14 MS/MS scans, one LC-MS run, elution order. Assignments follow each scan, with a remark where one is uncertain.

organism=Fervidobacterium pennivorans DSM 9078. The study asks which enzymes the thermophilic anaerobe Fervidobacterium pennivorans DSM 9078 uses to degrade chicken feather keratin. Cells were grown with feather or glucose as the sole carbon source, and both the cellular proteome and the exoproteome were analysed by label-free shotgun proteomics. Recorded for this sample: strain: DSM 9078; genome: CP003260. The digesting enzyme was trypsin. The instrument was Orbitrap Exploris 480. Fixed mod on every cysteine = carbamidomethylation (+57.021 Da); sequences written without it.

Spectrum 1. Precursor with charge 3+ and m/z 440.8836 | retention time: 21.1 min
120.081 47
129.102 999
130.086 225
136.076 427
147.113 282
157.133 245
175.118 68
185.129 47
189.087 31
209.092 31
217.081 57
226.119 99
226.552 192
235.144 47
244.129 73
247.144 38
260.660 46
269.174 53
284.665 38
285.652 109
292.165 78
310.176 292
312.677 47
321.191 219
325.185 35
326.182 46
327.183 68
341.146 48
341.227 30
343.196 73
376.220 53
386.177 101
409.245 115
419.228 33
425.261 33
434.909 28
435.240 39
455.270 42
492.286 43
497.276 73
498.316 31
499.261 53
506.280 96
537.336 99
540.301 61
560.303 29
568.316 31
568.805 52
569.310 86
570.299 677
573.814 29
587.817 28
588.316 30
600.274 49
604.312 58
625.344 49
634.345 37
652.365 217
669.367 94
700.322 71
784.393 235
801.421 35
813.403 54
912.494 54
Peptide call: YKSEICDHIR
Conf.: highly likely
Chemical formula: C56H89N17O18S
Error: -0.2 ppm
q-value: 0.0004
Protein's organism: Fervidobacterium pennivorans
Identified fragments: 136.08 -> imm. Y; 175.12 -> y(1); 292.17 -> b(2); 425.26 -> y(3); 700.32 -> y(5); 813.40 -> y(6)

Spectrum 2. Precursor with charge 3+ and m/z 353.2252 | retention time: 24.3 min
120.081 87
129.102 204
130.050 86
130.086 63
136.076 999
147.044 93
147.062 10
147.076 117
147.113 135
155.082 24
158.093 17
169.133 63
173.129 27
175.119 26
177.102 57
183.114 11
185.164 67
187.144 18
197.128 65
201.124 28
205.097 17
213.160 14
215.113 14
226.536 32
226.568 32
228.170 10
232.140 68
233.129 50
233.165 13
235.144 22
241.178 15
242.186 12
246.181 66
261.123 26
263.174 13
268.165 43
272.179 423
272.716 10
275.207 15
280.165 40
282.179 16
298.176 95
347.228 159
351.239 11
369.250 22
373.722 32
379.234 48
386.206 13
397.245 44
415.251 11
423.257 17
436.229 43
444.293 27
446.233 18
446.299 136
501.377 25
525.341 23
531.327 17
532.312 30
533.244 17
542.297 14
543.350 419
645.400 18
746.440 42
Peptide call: VLVTIKQEK
Conf.: highly likely
Chemical formula: C48H88N12O14
Error: -0.5 ppm
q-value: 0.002
Protein's organism: Fervidobacterium pennivorans
Identified fragments: 129.10 -> y(1)-H2O; 130.09 -> y(1)-NH3; 147.11 -> y(1); 185.16 -> a(2); 213.16 -> b(2); 347.23 -> precursor-H2O+++; 373.72 -> y(6)++; 386.21 -> y(3)-H2O; 423.26 -> y(7)++; 532.31 -> y(4); 645.40 -> y(5); 746.44 -> y(6)

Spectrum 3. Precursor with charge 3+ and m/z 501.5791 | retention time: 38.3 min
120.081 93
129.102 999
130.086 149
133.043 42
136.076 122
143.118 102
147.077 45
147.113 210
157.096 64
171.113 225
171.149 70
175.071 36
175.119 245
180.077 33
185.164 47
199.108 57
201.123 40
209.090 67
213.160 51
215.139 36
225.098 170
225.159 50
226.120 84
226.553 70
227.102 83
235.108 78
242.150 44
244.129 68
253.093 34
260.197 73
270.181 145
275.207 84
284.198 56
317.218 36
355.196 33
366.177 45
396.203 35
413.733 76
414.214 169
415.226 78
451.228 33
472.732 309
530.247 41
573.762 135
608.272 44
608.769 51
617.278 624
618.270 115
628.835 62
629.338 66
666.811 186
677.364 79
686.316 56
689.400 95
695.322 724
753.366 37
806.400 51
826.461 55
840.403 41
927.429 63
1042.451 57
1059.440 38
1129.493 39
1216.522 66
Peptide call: LGVSSDSSYRFER
Conf.: almost certain
Chemical formula: C64H99N19O23
Error: -0.4 ppm
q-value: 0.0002
Protein's organism: Fervidobacterium pennivorans
Identified fragments: 120.08 -> imm. F; 129.10 -> internal GV-CO; 136.08 -> imm. Y; 143.12 -> a(2); 147.08 -> internal SS-CO; 157.10 -> internal GV; 171.11 -> b(2); 175.07 -> internal SS; 175.12 -> y(1); 226.12 -> y(3)++; 244.13 -> internal GVS; 270.18 -> b(3); 451.23 -> y(3); 472.73 -> y(7)++; 530.25 -> y(8)++; 573.76 -> y(9)++; 608.27 -> y(10)-H2O++; 608.77 -> y(10)-NH3++; 617.28 -> y(10)++; 666.81 -> y(11)++; 686.32 -> y(12)-H2O++; 695.32 -> y(12)++; 753.37 -> y(5)-NH3; 840.40 -> y(6)-NH3; 927.43 -> y(7)-NH3; 1042.45 -> y(8)-NH3; 1129.49 -> y(9)-NH3; 1216.52 -> y(10)-NH3

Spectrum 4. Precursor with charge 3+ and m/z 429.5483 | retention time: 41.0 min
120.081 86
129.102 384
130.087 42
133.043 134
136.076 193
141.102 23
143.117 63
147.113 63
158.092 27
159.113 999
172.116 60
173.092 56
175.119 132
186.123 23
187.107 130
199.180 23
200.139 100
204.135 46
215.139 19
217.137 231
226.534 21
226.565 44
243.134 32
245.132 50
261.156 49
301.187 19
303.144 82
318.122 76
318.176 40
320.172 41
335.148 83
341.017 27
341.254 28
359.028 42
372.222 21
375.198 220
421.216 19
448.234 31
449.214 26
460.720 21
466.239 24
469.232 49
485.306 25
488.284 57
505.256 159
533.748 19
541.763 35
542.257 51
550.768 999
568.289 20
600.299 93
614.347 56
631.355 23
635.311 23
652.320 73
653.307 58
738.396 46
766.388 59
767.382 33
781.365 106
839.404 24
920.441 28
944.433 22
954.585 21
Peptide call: SVYREFGICR
Conf.: almost certain
Chemical formula: C56H87N17O16S
Error: -0.5 ppm
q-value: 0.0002
Protein's organism: Fervidobacterium pennivorans
Identified fragments: 120.08 -> imm. F; 133.04 -> imm. C(cam); 136.08 -> imm. Y; 158.09 -> y(1)-NH3; 159.11 -> a(2); 175.12 -> y(1); 187.11 -> b(2); 318.12 -> y(2)-NH3; 320.17 -> internal YR; 335.15 -> y(2); 448.23 -> y(3); 449.21 -> internal YRE; 460.72 -> y(7)-NH3++; 469.23 -> y(7)++; 505.26 -> y(4); 541.76 -> y(8)-H2O++; 542.26 -> y(8)-NH3++; 550.77 -> y(8)++; 600.30 -> y(9)++; 635.31 -> b(5); 652.32 -> y(5); 781.37 -> y(6); 839.40 -> b(7); 920.44 -> y(7)-NH3

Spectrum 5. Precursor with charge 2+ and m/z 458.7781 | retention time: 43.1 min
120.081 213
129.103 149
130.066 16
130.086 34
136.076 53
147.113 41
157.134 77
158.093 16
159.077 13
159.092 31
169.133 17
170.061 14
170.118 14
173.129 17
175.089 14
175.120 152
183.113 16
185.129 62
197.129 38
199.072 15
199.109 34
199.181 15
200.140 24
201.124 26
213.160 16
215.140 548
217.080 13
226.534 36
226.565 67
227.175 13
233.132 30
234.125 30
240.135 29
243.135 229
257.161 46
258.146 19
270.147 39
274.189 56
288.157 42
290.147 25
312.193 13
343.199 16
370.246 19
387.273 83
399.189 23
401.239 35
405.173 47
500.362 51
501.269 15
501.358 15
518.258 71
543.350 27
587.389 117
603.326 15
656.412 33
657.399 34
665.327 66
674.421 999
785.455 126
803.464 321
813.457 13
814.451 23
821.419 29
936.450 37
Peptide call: LESSLIVR
Conf.: almost certain
Chemical formula: C40H73N11O13
Error: +3.0 ppm
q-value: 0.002
Protein's organism: Fervidobacterium pennivorans
Identified fragments: 158.09 -> y(1)-NH3; 173.13 -> internal SL-CO; 175.12 -> y(1); 183.11 -> internal SL-H2O; 199.07 -> internal ES-H2O; 199.18 -> internal LI-CO; 201.12 -> internal SL; 213.16 -> internal IV; 215.14 -> a(2); 217.08 -> internal ES; 227.18 -> internal LI; 243.14 -> b(2); 257.16 -> y(2)-NH3; 270.15 -> internal SSL-H2O; 274.19 -> y(2); 288.16 -> internal SSL; 370.25 -> y(3)-NH3; 387.27 -> y(3); 399.19 -> b(4)-H2O; 401.24 -> internal SSLI; 500.36 -> y(4); 587.39 -> y(5); 656.41 -> y(6)-H2O; 657.40 -> y(6)-NH3; 674.42 -> y(6); 785.46 -> y(7)-H2O; 803.46 -> y(7)

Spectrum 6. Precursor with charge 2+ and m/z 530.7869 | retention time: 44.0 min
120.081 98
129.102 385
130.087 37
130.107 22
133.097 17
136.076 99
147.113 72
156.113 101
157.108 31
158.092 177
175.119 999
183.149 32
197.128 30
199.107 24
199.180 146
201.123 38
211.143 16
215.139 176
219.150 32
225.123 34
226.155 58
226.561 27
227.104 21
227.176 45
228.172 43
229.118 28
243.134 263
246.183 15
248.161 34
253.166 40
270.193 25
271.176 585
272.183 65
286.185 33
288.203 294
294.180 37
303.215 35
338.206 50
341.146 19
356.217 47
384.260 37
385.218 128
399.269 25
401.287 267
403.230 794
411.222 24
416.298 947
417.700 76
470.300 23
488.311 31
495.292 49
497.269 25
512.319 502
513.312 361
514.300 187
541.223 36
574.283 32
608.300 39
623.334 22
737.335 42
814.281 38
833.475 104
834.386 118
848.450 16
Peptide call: ILPENAEFK
Conf.: highly likely
Chemical formula: C49H77N11O15
Error: -0.8 ppm
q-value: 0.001
Protein's organism: Fervidobacterium pennivorans
Identified fragments: 120.08 -> imm. F; 129.10 -> y(1)-H2O; 130.09 -> y(1)-NH3; 130.11 -> y(1)-H2O isotope; 147.11 -> y(1); 199.18 -> a(2); 227.18 -> b(2); 294.18 -> y(2); 417.70 -> y(7)++; 608.30 -> y(5); 737.34 -> y(6); 834.39 -> y(7)

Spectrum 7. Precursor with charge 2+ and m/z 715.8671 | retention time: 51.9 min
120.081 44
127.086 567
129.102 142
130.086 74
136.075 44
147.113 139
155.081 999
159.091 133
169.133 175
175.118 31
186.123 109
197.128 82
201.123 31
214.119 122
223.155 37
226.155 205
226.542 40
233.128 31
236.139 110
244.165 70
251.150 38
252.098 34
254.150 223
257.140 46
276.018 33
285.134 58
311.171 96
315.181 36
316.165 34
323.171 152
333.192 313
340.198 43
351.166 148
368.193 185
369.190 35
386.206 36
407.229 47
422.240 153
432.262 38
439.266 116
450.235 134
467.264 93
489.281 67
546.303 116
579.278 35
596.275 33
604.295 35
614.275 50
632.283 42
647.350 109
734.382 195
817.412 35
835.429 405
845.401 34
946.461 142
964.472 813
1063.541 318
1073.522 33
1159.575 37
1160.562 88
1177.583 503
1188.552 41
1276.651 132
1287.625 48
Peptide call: GPVNVETSTGGVWK
Conf.: almost certain
Chemical formula: C63H99N17O21
Error: -0.3 ppm
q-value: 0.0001
Protein's organism: Fervidobacterium pennivorans
Identified fragments: 127.09 -> a(2); 129.10 -> y(1)-H2O; 130.09 -> y(1)-NH3; 147.11 -> y(1); 155.08 -> b(2); 159.09 -> imm. W; 169.13 -> internal PV-CO; 186.12 -> internal VN-CO; 197.13 -> internal PV; 214.12 -> internal VN; 226.16 -> a(3); 236.14 -> b(3)-H2O; 254.15 -> b(3); 311.17 -> internal PVN; 315.18 -> y(2)-H2O; 316.17 -> y(2)-NH3; 333.19 -> y(2); 340.20 -> a(4); 351.17 -> b(4)-NH3; 368.19 -> b(4); 432.26 -> y(3); 439.27 -> a(5); 450.24 -> b(5)-NH3; 467.26 -> b(5); 489.28 -> y(4); 546.30 -> y(5); 579.28 -> b(6)-NH3; 647.35 -> y(6); 734.38 -> y(7); 817.41 -> y(8)-H2O; 835.43 -> y(8); 946.46 -> y(9)-H2O; 964.47 -> y(9); 1063.54 -> y(10); 1159.58 -> y(11)-H2O; 1160.56 -> y(11)-NH3; 1177.58 -> y(11); 1276.65 -> y(12)

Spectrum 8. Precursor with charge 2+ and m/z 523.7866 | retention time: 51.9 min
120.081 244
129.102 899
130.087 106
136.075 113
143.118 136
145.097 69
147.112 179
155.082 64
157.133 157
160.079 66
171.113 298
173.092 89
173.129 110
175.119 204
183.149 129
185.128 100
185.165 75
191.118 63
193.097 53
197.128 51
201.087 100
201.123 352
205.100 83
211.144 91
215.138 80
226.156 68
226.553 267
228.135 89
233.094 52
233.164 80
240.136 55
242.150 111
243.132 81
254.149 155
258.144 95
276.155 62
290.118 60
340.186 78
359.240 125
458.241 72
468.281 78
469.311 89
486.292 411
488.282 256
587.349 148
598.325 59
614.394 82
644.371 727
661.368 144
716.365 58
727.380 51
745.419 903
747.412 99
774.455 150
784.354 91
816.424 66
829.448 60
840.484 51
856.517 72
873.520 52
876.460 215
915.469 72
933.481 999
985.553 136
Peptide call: IGMTGVELAR
Conf.: almost certain
Chemical formula: C44H79N13O14S
Error: -0.4 ppm
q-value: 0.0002
Protein's organism: Fervidobacterium pennivorans
Identified fragments: 143.12 -> a(2); 171.11 -> b(2); 175.12 -> y(1); 240.14 -> internal TGV-H2O; 258.14 -> internal TGV; 290.12 -> internal GMT; 359.24 -> y(3); 458.24 -> y(9)-H2O++; 488.28 -> y(4); 587.35 -> y(5); 644.37 -> y(6); 745.42 -> y(7); 876.46 -> y(8); 915.47 -> y(9)-H2O; 933.48 -> y(9)
Further peaks fit a co-eluting peptide: KVAGLIEEIKPLEK, 3+, precursor 522.99. Ions: 147.11 -> y(1); 276.16 -> y(2); 469.31 -> b(5); 486.29 -> y(4); 840.48 -> b(8); 856.52 -> y(7); 985.55 -> y(8)

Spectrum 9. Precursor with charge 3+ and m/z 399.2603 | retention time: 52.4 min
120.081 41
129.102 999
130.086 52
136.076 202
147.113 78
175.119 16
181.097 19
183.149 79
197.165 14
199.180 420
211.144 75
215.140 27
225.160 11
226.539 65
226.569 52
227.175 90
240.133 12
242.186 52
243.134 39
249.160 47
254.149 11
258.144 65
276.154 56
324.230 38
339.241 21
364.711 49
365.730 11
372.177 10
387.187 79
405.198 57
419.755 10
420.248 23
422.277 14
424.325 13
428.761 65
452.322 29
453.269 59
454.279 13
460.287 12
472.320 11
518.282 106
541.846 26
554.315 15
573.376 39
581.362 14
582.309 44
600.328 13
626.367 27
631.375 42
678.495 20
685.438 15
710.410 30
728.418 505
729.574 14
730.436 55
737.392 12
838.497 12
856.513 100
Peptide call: LLIKPIIEEK
Conf.: almost certain
Chemical formula: C57H102N12O15
Error: +0.3 ppm
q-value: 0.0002
Protein's organism: Fervidobacterium pennivorans
Identified fragments: 129.10 -> y(1)-H2O; 130.09 -> y(1)-NH3; 147.11 -> y(1); 183.15 -> internal PI-CO; 199.18 -> a(2); 211.14 -> internal PI; 215.14 -> internal IE-CO; 227.18 -> b(2); 242.19 -> internal IK; 243.13 -> internal IE; 258.14 -> y(2)-H2O; 276.15 -> y(2); 324.23 -> internal PII; 339.24 -> internal IKP; 364.71 -> y(6)++; 372.18 -> internal IEE; 387.19 -> y(3)-H2O; 405.20 -> y(3); 419.76 -> y(7)-H2O++; 420.25 -> y(7)-NH3++; 428.76 -> y(7)++; 452.32 -> internal LIKP; 453.27 -> internal PIIE; 518.28 -> y(4); 541.85 -> y(9)++; 582.31 -> internal PIIEE; 678.50 -> b(6); 710.41 -> y(6)-H2O; 728.42 -> y(6); 838.50 -> y(7)-H2O; 856.51 -> y(7)

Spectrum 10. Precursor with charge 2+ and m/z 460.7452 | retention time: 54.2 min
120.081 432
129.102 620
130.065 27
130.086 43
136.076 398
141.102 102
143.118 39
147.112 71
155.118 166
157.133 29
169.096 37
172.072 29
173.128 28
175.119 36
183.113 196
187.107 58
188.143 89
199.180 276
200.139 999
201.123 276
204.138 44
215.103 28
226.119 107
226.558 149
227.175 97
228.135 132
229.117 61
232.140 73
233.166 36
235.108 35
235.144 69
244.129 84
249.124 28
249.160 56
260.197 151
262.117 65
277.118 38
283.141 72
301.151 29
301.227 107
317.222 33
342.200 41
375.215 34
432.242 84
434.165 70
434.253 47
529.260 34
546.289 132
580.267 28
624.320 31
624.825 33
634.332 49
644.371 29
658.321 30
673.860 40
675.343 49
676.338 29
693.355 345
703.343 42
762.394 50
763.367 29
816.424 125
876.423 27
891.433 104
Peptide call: VQLDNGFK
Conf.: more likely than not
Identified fragments: 120.08 -> imm. F; 129.10 -> y(1)-H2O; 130.09 -> y(1)-NH3; 147.11 -> y(1); 200.14 -> a(2); 228.14 -> b(2); 434.17 -> internal DNGF; 580.27 -> y(5); 675.34 -> y(6)-H2O; 676.34 -> y(6)-NH3; 693.36 -> y(6)

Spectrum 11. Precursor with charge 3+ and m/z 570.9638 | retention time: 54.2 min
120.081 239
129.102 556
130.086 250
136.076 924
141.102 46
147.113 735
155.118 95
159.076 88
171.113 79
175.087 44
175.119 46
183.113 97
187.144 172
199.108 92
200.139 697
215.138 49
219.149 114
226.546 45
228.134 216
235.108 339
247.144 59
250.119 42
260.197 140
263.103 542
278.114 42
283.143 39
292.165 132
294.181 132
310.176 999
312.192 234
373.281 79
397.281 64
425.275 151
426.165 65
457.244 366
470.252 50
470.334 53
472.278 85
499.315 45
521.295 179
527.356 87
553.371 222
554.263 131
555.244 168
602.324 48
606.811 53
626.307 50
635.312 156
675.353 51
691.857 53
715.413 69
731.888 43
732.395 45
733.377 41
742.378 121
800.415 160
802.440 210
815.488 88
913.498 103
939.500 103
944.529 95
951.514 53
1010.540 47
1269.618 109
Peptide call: NITIGSDAHSLEQIGR
Conf.: almost certain
Chemical formula: C71H119N23O26
Error: -0.1 ppm
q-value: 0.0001
Protein's organism: Fervidobacterium pennivorans
Identified fragments: 175.12 -> y(1); 200.14 -> a(2); 228.13 -> b(2); 470.25 -> y(8)++; 602.32 -> y(5); 626.31 -> y(12)-H2O++; 635.31 -> y(12)++; 691.86 -> y(13)++; 715.41 -> y(6); 733.38 -> y(14)-H2O++; 742.38 -> y(14)++; 802.44 -> y(7); 939.50 -> y(8); 1010.54 -> y(9); 1269.62 -> y(12)

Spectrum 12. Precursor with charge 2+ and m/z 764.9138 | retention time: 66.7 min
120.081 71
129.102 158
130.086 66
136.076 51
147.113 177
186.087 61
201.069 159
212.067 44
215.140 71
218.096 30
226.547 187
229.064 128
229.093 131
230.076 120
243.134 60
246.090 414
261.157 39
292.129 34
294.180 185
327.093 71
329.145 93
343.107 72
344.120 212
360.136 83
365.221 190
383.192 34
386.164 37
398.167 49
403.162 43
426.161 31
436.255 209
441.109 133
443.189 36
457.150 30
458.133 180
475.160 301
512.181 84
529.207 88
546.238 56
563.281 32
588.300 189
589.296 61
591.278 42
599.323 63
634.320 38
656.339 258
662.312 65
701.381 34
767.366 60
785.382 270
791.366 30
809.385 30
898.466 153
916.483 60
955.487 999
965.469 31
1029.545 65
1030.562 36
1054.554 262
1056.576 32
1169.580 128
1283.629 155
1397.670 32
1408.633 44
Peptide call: ELTGVLNTLPTENK
Conf.: highly likely
Chemical formula: C66H113N17O24
Error: -0.9 ppm
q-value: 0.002
Protein's organism: Fervidobacterium pennivorans
Identified fragments: 129.10 -> y(1)-H2O; 130.09 -> y(1)-NH3; 147.11 -> y(1); 215.14 -> a(2); 243.13 -> b(2); 261.16 -> y(2); 383.19 -> b(4)-H2O; 588.30 -> y(5); 701.38 -> y(6); 898.47 -> y(8)-H2O; 916.48 -> y(8); 1029.55 -> y(9)

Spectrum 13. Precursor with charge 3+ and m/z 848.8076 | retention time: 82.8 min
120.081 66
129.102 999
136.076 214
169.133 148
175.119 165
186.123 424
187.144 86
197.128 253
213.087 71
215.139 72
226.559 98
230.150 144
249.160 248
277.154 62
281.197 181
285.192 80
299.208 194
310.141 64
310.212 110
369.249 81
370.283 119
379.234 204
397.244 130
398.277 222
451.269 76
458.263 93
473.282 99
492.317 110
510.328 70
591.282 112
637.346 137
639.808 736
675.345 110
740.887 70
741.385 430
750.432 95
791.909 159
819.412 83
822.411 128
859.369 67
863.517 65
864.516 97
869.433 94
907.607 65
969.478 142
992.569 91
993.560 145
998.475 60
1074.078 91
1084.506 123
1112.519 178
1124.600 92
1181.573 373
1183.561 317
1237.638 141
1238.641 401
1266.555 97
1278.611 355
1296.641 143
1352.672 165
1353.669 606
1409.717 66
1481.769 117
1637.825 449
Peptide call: GKIVPVISLPMLLANESNTEYKK
Conf.: highly likely
Chemical formula: C115H194N28O34S
Error: -0.9 ppm
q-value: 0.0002
Protein's organism: Fervidobacterium pennivorans
Identified fragments: 129.10 -> y(1)-H2O; 136.08 -> imm. Y; 186.12 -> b(2); 281.20 -> b(3)-H2O; 299.21 -> b(3); 310.21 -> internal IVP; 370.28 -> a(4); 397.24 -> internal PVIS; 398.28 -> b(4); 510.33 -> internal PVISL; 639.81 -> y(11)-H2O++; 819.41 -> y(14)++; 869.43 -> y(7); 907.61 -> b(9); 998.48 -> y(8); 1074.08 -> y(19)++; 1112.52 -> y(9); 1183.56 -> y(10); 1278.61 -> y(11)-H2O; 1296.64 -> y(11); 1409.72 -> y(12); 1637.83 -> y(14)
Further peaks fit a co-eluting peptide: YIGSGKWDGNGMPPDFFSDINAR, 3+, precursor 848.73. Ions: 175.12 -> y(1); 277.15 -> b(2); 473.28 -> y(4); 675.35 -> y(6); 822.41 -> y(7); 969.48 -> y(8); 1084.51 -> y(9); 1266.56 -> b(12)

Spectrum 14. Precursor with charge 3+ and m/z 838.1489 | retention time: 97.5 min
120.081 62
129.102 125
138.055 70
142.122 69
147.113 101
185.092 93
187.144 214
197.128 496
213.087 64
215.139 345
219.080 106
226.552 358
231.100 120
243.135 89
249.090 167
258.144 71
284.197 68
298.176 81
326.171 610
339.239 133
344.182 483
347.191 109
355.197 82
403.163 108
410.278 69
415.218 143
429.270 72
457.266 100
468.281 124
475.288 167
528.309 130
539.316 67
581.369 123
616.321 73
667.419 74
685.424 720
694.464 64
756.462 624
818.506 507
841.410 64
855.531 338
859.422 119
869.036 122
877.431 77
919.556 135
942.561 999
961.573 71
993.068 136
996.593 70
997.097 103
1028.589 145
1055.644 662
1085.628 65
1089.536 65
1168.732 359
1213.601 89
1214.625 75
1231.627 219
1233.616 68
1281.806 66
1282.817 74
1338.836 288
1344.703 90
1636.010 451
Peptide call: LTELAM(ox)TTPSLGLLLSVAPIKAEK
Conf.: almost certain
Chemical formula: C113H198N26O35S
Error: +0.6 ppm
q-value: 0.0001
Protein's organism: Fervidobacterium pennivorans
Identified fragments: 129.10 -> y(1)-H2O; 147.11 -> y(1); 185.09 -> internal PS; 187.14 -> a(2); 197.13 -> b(2)-H2O; 215.14 -> b(2); 219.08 -> internal AM(ox); 243.14 -> internal EL; 249.09 -> internal M(ox)T; 258.14 -> y(2)-H2O; 284.20 -> internal LGL; 298.18 -> internal PSL; 326.17 -> b(3)-H2O; 339.24 -> internal PIK; 344.18 -> b(3); 347.19 -> y(3); 355.20 -> internal PSLG; 410.28 -> internal APIK; 415.22 -> internal TELA; 429.27 -> a(4); 457.27 -> b(4); 468.28 -> internal PSLGL; 475.29 -> y(4); 528.31 -> b(5); 539.32 -> internal PIKAE; 581.37 -> internal PSLGLL; 667.42 -> y(6)-H2O; 685.42 -> y(6); 756.46 -> y(7); 818.51 -> y(16)++; 855.53 -> y(8); 859.42 -> b(8)-H2O; 869.04 -> y(17)++; 877.43 -> b(8); 919.56 -> y(18)++; 942.56 -> y(9); 993.07 -> y(19)++; 996.59 -> y(20)-CH4SO++; 997.10 -> y(20)-CH4SO++ isotope; 1028.59 -> y(20)++; 1055.64 -> y(10); 1168.73 -> y(11); 1213.60 -> b(12)-H2O; 1231.63 -> b(12); 1281.81 -> y(12); 1282.82 -> y(12) isotope; 1338.84 -> y(13); 1344.70 -> b(13); 1636.01 -> y(16)